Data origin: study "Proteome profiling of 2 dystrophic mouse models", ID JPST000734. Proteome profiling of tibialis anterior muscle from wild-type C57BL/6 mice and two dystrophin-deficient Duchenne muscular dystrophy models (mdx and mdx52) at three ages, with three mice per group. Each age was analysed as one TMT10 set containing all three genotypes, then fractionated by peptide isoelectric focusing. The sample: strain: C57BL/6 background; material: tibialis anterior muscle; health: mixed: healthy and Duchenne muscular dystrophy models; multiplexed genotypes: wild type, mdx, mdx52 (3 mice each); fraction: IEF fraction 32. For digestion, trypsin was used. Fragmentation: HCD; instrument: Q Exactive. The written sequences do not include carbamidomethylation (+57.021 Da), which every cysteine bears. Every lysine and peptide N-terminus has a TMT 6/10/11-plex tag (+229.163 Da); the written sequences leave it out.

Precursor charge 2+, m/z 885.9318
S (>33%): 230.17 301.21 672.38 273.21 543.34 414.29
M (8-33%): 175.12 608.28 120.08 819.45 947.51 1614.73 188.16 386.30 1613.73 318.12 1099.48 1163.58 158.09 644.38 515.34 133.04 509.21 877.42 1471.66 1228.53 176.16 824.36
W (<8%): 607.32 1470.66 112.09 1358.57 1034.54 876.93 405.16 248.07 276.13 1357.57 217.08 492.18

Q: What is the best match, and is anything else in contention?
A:
1. ALEEFQSEVSSCR, 0.99

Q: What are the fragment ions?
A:
* 230.17 = whole tag
* 301.21 = b1+
* 672.38 = b4+
* 273.21 = a1+
* 543.34 = b3+
* 414.29 = b2+
* 175.12 = y1+
* 608.28 = y5+
* 120.08 = imm. F
* 819.45 = b5+
* 947.51 = b6+
* 386.30 = a2+
* 318.12 = y2-NH3+
* 1099.48 = y9+
* 1163.58 = b8+
* 158.09 = y1-NH3+
* 644.38 = a4+
* 515.34 = a3+
* 133.04 = imm. C(cam)
* 509.21 = y4+
* 877.42 = prec-NH3++
* 1471.66 = y12+ iso1
* 1228.53 = y10+
* 824.36 = y7+
* 1470.66 = y12+
* 112.09 = imm. R-NH3
* 1358.57 = y11+ iso1
* 1034.54 = b7+
* 876.93 = prec-H2O++
* 405.16 = y3-NH3+
* 248.07 = int SC
* 276.13 = int FQ
* 1357.57 = y11+
* 217.08 = int SE
* 492.18 = y4-NH3+

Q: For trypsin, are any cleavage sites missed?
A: The peptide contains none.

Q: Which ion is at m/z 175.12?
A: Ion: y1+. m/z: 175.12. Corresponds to the last residue (R), charge 1+.